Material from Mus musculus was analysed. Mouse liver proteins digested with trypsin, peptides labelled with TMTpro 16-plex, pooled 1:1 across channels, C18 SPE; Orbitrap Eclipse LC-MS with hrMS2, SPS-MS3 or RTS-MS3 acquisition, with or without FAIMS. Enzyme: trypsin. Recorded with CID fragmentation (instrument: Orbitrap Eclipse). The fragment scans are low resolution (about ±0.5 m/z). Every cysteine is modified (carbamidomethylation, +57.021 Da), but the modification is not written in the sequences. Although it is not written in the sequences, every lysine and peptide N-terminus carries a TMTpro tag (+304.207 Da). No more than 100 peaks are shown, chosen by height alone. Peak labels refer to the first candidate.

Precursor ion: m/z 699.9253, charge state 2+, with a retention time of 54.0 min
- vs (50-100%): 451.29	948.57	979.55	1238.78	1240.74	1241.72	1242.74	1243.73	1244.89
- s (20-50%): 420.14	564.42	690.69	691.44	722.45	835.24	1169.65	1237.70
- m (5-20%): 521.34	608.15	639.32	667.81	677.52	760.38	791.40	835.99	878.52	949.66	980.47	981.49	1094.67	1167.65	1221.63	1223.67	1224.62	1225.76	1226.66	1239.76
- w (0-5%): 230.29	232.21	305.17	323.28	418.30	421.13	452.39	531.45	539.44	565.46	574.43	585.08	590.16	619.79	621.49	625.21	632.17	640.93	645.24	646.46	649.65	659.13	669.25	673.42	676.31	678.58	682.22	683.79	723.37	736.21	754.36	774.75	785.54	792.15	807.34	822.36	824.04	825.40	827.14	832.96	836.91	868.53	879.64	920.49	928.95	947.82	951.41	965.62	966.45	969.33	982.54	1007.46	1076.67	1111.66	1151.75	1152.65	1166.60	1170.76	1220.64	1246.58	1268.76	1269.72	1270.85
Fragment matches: {"451.29": "y1", "979.55": "y6", "948.57": "b6", "420.14": "b1", "564.42": "y2", "690.69": "parent-H2O++", "835.24": "b5", "722.45": "b4", "677.52": "y3", "791.40": "y4", "878.52": "y5", "608.15": "b3", "521.34": "b2", "980.47": "y6 isotope", "949.66": "b6 isotope", "452.39": "y1 isotope", "879.64": "y5 isotope", "678.58": "y3 isotope", "723.37": "b4 isotope", "565.46": "y2 isotope", "421.13": "b1 isotope"}
Possible identities:
- DTSNLLK: very strong, 99%
Formula: C49[13C]14H109N11[15N]4O19
Calculated monoisotopic mass: 1397.8375 Da
Intensity explained: 36%
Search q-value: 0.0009
Protein match: Cysteine sulfinic acid decarboxylase (Csad, Q9DBE0)
Observed mass: 1397.836 Da
Stretches of unproven order: none